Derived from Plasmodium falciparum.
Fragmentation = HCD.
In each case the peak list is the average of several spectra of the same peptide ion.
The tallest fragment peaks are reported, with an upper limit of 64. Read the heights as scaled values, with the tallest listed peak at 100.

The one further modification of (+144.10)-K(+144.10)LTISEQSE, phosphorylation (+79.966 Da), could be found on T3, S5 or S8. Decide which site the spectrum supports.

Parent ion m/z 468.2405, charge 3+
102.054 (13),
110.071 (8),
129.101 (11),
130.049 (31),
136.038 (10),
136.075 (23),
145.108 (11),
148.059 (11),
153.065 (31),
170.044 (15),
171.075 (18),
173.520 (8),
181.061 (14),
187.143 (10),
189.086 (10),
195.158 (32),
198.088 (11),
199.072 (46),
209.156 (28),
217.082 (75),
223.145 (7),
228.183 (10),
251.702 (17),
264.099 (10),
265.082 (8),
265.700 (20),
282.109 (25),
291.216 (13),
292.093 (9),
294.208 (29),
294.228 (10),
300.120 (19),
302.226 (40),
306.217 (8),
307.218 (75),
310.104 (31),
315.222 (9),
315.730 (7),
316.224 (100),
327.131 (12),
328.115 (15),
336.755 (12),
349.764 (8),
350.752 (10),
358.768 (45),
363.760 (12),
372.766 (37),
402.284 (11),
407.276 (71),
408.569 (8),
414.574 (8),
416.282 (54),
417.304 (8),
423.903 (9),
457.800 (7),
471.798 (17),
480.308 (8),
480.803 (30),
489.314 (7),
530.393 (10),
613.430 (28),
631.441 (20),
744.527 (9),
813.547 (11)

It is S8, and not S5, that fits b5^2+ at 416.282 and b6^2+ at 480.803. S8 accounts for b3^2+ at 316.224, b4^2+ at 372.766 and b5^2+ at 416.282, which T3 cannot do. S8 is the site: (+144.10)-K(+144.10)LTISEQS(+79.97)E.

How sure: 95%
Competing matches: (+144.10)-K(+144.10)LTIS(+79.97)EQSE (prob. 5%)
Fragment annotation under the best match: 148.06 [y1], 417.30 [b1], 209.16 [b1^2+], 530.39 [b2], 265.70 [b2^2+], 631.44 [b3], 316.22 [b3^2+], 744.53 [b4], 372.77 [b4^2+], 416.28 [b5^2+], 480.80 [b6^2+], 130.05 [y1-H2O], 217.08 [y2-H3PO4], 613.43 [b3-H2O], 307.22 [b3-H2O^2+], 363.76 [b4-H2O^2+], 813.55 [b5-H2O], 407.28 [b5-H2O^2+], 471.80 [b6-H2O^2+], 102.05 [E immonium], 145.11 [whole tag]